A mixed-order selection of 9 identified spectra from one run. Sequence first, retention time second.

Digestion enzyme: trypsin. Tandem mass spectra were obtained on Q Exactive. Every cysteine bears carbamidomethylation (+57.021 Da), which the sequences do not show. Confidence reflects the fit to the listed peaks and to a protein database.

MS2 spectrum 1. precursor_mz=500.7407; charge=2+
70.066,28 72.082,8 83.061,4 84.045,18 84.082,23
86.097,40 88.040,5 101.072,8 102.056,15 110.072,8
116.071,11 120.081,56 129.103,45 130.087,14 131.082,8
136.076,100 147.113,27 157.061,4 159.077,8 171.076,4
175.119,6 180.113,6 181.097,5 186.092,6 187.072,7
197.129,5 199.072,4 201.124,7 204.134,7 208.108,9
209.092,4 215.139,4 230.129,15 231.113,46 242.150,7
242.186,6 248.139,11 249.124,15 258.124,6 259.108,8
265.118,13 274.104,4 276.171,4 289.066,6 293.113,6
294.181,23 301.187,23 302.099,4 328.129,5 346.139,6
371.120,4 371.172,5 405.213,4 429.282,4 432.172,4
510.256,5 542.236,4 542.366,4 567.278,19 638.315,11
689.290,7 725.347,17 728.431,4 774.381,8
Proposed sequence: QFSAGSEFK - secure
Interpreted peaks:
84.045,imm. E-H2O
84.082,imm. K-NH3
101.072,a1
102.056,imm. E
120.081,imm. F
129.103,y1-H2O
130.087,y1-NH3
147.113,y1
248.139,a2
258.124,b2-H2O
259.108,b2-NH3
274.104,GSE internal
276.171,y2-H2O
294.181,y2
346.139,b3-NH3
405.213,y3-H2O
510.256,y4
567.278,y5
638.315,y6
689.290,b7-H2O
725.347,y7
Retention time: 45.1 min

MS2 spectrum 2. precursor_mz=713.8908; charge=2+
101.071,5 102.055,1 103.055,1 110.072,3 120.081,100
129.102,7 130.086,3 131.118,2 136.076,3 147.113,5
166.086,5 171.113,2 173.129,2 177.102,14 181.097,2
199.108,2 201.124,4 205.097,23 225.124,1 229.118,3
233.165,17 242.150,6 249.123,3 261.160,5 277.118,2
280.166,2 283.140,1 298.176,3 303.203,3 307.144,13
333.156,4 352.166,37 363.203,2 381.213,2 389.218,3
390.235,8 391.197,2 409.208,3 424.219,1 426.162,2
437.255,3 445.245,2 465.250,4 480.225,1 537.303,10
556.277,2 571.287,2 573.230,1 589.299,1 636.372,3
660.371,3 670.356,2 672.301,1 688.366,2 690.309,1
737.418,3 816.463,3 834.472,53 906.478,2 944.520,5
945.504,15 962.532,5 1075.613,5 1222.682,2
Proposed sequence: GFFIQPTVFSGVK - secure
Interpreted peaks:
101.071,imm. Q
120.081,imm. F
129.102,y1-H2O
130.086,y1-NH3
147.113,y1
171.113,PT-CO internal
173.129,TV-CO internal
177.102,a2
181.097,PT-H2O internal
199.108,PT internal
201.124,TV internal
205.097,b2
233.165,FI-CO internal
242.150,IQ internal
261.160,FI internal
280.166,PTV-H2O internal
298.176,PTV internal
303.203,y3
352.166,b3
389.218,FIQ internal
390.235,y4
391.197,VFSG internal
437.255,a4
445.245,PTVF internal
465.250,b4
537.303,y5
589.299,PTVFSG internal
636.372,y6
737.418,y7
816.463,y8-H2O
834.472,y8
944.520,y9-H2O
945.504,y9-NH3
962.532,y9
1075.613,y10
1222.682,y11
Retention time: 88.4 min

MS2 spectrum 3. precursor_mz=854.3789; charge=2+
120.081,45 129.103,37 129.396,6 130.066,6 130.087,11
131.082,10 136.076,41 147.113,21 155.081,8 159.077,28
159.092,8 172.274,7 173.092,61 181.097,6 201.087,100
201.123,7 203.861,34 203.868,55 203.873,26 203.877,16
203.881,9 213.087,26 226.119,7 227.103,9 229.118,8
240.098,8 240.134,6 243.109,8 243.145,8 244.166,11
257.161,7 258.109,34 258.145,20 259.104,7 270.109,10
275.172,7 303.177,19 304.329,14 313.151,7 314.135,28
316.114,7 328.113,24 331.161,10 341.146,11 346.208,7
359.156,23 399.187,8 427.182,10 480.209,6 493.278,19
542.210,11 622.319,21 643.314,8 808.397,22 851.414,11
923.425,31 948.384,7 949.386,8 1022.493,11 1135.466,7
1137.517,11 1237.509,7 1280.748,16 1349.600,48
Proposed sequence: AEGTPDDVDWEFAQK - secure
Interpreted peaks:
120.081,imm. F
129.103,y1-H2O
130.087,y1-NH3
131.082,GT-CO internal
147.113,y1
159.077,GT internal
159.092,imm. W
173.092,a2
201.087,b2
213.087,PD internal
240.098,b3-H2O
257.161,y2-H2O
258.109,b3
258.145,y2-NH3
275.172,y2
314.135,TPD internal
328.113,PDD internal
331.161,a4
341.146,b4-H2O
346.208,y3
359.156,b4
427.182,PDDV internal
493.278,y4
542.210,PDDVD internal
622.319,y5
808.397,y6
923.425,y7
1022.493,y8
1137.517,y9
1349.600,y11
Retention time: 66.0 min

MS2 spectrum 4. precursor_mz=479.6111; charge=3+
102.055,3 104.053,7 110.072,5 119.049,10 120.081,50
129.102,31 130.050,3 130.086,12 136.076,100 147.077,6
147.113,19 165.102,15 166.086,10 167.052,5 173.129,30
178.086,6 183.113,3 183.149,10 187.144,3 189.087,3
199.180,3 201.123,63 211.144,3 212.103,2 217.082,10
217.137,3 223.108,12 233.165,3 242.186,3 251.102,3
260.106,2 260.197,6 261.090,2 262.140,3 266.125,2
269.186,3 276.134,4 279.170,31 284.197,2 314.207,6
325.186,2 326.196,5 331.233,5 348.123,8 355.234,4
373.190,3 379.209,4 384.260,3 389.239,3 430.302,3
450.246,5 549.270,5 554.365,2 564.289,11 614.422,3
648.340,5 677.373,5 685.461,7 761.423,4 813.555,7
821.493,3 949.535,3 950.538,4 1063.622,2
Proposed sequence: YSEMIKAALVALK - secure
Interpreted peaks:
102.055,imm. E
104.053,imm. M
129.102,y1-H2O
130.086,y1-NH3
136.076,imm. Y
147.113,y1
223.108,a2
242.186,y2-H2O
251.102,b2
260.197,y2
284.197,ALV internal
314.207,y3-NH3
331.233,y3
348.123,SEM internal
355.234,AALV internal
384.260,IKAA internal
430.302,y4
614.422,y6
685.461,y7
813.555,y8
Another precursor seems to contribute: HGALANILVCLEK, 3+, precursor 479.93. Ions: b3 266.125, b4 379.209, y3 389.239, b5 450.246, y4 549.270, b6 564.289, y5 648.340, b7 677.373, y6 761.423
Retention time: 78.7 min

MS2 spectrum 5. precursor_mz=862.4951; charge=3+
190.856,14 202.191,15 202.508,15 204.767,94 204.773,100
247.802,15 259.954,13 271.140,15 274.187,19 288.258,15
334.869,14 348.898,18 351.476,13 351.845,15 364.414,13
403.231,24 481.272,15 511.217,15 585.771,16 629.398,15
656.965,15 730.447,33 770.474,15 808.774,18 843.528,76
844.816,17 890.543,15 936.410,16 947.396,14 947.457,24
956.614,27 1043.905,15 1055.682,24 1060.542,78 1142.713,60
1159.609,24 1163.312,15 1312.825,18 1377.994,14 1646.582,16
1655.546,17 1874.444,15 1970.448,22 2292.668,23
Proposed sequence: DAQLHPDVALVNGISVLLTLLEVR - secure
Interpreted peaks:
271.140,VNG internal
274.187,y2
403.231,y3
629.398,y5
730.447,y6
843.528,y7
947.457,b9
956.614,y8
1055.682,y9
1060.542,b10
1142.713,y10
1159.609,b11
1312.825,y12
Retention time: 133.4 min

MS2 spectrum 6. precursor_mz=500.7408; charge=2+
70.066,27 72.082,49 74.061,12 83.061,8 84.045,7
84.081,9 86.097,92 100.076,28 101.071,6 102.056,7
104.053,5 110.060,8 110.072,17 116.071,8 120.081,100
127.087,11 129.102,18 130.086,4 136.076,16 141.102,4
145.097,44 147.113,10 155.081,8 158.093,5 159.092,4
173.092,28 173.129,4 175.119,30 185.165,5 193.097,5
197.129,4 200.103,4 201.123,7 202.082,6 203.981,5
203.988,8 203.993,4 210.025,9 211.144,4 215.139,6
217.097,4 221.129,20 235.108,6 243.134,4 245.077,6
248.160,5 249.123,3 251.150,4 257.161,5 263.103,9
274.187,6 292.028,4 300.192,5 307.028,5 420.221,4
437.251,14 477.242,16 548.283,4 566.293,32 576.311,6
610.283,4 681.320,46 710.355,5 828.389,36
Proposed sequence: ATFDEYVR - secure
Interpreted peaks:
72.082,imm. V
74.061,imm. T
84.045,imm. E-H2O
102.056,imm. E
120.081,imm. F
136.076,imm. Y
145.097,a2
155.081,b2-H2O
158.093,y1-NH3
173.092,b2
175.119,y1
221.129,TF-CO internal
235.108,FD-CO internal
245.077,DE internal
249.123,TF internal
257.161,y2-NH3
263.103,FD internal
274.187,y2
420.221,y3-NH3
437.251,y3
548.283,y4-H2O
566.293,y4
681.320,y5
828.389,y6
Retention time: 51.7 min

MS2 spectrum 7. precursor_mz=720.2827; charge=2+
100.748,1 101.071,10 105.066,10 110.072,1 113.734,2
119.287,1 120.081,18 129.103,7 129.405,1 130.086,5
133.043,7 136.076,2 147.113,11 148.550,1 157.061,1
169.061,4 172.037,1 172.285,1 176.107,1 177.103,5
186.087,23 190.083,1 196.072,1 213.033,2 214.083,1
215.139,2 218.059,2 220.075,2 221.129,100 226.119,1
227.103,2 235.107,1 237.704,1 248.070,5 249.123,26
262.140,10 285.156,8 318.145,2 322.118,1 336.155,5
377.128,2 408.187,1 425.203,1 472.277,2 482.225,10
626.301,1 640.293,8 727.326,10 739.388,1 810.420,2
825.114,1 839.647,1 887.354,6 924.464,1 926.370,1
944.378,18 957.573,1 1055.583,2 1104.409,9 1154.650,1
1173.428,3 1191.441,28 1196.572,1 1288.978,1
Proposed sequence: TFSCGCSGTGYDK - secure
Interpreted peaks:
120.081,imm. F
129.103,y1-H2O
130.086,y1-NH3
133.043,imm. C(cam)
136.076,imm. Y
147.113,y1
218.059,CG internal
220.075,SC-CO internal
221.129,a2
235.107,FS internal
248.070,SC internal
249.123,b2
262.140,y2
318.145,b3-H2O
336.155,b3
425.203,y3
482.225,y4
640.293,y6
727.326,y7
887.354,y8
926.370,y9-H2O
944.378,y9
1104.409,y10
1173.428,y11-H2O
1191.441,y11
Retention time: 34.9 min

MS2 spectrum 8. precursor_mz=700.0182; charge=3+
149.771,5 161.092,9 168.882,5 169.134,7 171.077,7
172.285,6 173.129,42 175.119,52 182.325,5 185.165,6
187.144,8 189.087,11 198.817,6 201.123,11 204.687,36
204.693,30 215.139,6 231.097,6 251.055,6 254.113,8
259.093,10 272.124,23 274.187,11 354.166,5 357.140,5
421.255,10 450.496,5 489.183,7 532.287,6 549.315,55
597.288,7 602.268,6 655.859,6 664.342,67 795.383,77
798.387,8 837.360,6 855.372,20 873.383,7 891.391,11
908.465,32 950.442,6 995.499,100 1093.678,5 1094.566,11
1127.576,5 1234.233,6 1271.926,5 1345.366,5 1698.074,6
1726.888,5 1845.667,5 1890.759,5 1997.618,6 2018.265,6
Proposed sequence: STTLTEEELVSLMDQFVR - secure
Interpreted peaks:
161.092,a2
171.077,b2-H2O
173.129,SL-CO internal
175.119,y1
187.144,TL-CO internal
189.087,b2
201.123,SL internal
215.139,TL internal
231.097,TE internal
259.093,EE internal
272.124,b3-H2O
274.187,y2
421.255,y3
489.183,TEEE internal
532.287,y4-NH3
549.315,y4
664.342,y5
795.383,y6
873.383,b8-H2O
891.391,b8
908.465,y7
995.499,y8
1094.566,y9
Retention time: 115.8 min

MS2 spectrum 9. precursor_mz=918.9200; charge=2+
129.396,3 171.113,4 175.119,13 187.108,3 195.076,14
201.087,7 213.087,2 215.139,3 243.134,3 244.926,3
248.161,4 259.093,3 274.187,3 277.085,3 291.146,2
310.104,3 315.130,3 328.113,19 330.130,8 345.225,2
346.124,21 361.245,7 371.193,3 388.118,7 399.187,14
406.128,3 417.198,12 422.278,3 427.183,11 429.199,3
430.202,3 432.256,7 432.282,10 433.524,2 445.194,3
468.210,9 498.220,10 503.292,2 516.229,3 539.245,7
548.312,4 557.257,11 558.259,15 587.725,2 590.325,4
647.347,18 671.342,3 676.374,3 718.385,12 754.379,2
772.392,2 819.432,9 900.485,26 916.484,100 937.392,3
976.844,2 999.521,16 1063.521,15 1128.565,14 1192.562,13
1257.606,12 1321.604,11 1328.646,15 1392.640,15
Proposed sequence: ETDVAEEM[+15.9949]PTAGSASAVR - secure
Interpreted peaks:
171.113,VA internal
175.119,y1
201.087,AE internal
213.087,b2-H2O
259.093,EE internal
274.187,y2
277.085,EM[+15.9949] internal
328.113,b3-H2O
330.130,AEE internal
345.225,y3
346.124,b3
388.118,EEM[+15.9949]-H2O internal
406.128,EEM[+15.9949] internal
417.198,a4
427.183,b4-H2O
429.199,VAEE internal
432.256,y4
445.194,b4
498.220,b5-H2O
503.292,y5
516.229,b5
590.325,y6
647.347,y7
718.385,y8
819.432,y9
916.484,y10
999.521,y11-CH4SO
1063.521,y11
1128.565,y12-CH4SO
1192.562,y12
1257.606,y13-CH4SO
1321.604,y13
1328.646,y14-CH4SO
1392.640,y14
Retention time: 39.8 min